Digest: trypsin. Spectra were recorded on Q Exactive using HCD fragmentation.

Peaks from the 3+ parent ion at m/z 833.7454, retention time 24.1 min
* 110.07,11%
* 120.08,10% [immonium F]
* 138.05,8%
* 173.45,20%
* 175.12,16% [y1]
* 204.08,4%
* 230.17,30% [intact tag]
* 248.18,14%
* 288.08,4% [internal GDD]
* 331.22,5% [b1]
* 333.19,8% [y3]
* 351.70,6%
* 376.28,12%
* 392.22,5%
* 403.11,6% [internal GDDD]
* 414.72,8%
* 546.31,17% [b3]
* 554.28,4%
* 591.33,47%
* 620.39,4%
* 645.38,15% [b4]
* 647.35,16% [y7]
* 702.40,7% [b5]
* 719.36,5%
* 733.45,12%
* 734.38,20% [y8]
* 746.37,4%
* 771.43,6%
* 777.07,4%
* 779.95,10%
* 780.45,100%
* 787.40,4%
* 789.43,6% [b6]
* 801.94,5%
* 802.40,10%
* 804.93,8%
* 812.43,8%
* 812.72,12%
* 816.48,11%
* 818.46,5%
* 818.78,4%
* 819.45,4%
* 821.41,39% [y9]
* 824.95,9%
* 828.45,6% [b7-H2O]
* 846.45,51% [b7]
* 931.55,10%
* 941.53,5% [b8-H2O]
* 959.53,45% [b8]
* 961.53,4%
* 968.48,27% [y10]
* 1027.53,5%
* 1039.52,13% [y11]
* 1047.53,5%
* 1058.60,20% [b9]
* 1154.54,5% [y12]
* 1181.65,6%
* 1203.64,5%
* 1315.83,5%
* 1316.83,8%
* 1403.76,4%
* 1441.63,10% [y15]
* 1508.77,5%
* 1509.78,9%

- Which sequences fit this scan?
  [TMT6plex]-TSQVGSGLVGDDDAFSSGGTVSAR, near certain, 99%

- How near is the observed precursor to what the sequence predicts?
  Expected m/z 833.7435; deviation +2.2 ppm.

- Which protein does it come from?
  Cleavage and polyadenylation specificity factor subunit 1 (CPSF160, Q9FGR0), residues 209 to 232; it is shared, with other genes numbering 3.